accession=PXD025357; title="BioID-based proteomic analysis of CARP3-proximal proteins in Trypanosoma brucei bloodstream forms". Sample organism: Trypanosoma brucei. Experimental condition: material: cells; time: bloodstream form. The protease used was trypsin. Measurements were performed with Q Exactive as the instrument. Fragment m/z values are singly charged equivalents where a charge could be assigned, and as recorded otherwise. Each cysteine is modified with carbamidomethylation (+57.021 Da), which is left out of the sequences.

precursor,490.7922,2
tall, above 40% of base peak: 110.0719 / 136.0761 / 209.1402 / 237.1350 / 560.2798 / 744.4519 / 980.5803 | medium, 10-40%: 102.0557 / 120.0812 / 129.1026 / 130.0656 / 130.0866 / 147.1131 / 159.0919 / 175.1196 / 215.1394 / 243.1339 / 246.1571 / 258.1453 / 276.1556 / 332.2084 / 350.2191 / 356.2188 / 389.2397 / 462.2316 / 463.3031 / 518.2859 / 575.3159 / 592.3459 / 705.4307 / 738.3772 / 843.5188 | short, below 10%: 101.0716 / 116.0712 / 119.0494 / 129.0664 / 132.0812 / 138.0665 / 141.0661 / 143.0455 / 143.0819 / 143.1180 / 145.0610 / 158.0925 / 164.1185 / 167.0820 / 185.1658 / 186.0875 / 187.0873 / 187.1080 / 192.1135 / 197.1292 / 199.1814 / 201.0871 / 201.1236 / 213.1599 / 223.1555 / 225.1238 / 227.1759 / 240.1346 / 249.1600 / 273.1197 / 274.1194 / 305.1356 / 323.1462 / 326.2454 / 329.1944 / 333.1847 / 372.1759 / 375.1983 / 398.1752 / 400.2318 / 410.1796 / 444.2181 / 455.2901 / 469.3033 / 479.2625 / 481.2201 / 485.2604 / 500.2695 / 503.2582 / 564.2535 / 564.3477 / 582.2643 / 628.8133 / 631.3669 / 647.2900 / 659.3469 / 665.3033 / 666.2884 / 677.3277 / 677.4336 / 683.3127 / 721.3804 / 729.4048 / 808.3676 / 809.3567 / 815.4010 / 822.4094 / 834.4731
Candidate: HVLIELEK
Assignment confidence: very strong
Formula: C45H77N11O13 | Calculated mass: 979.5702 Da | Precursor mass error: -0.4 ppm | Share of listed intensity explained: 62% | Source protein: Sarcoplasmic reticulum glycoprotein, putative (Tb04.1H19.730, Q584E9) | Position in protein: 26-33 | Precursor neutral mass: 979.570 Da | Stretches of unproven order: none
Peak labels: H immonium (110.0719), a(2) (209.1402), b(2) (237.1350), y(6) (744.4519), precursor (980.5803), y(1) (147.1131), b(5) (592.3459), y(1)-H2O (129.1026), y(7) (843.5188), y(1)-NH3 (130.0866), y(3) (389.2397), E immonium (102.0557), int(LIE) (356.2188), y(2)-H2O (258.1453), int(IE-CO) (215.1394), b(3)-H2O (332.2084), int(IE) (243.1339), y(2) (276.1556), b(6) (705.4307), b(3) (350.2191), y(4) (518.2859), b(4) (463.3031), y(5) (631.3669), int(LI) (227.1759), int(LI-CO) (199.1814), int(VLIE) (455.2901), y(4)-H2O (500.2695), int(VL-CO) (185.1658), a(6) (677.4336), int(IELE) (485.2604), b(7) (834.4731), int(VL) (213.1599), int(IE-H2O) (225.1238), int(LIEL) (469.3033), a(5) (564.3477), int(ELE) (372.1759), int(VLI) (326.2454)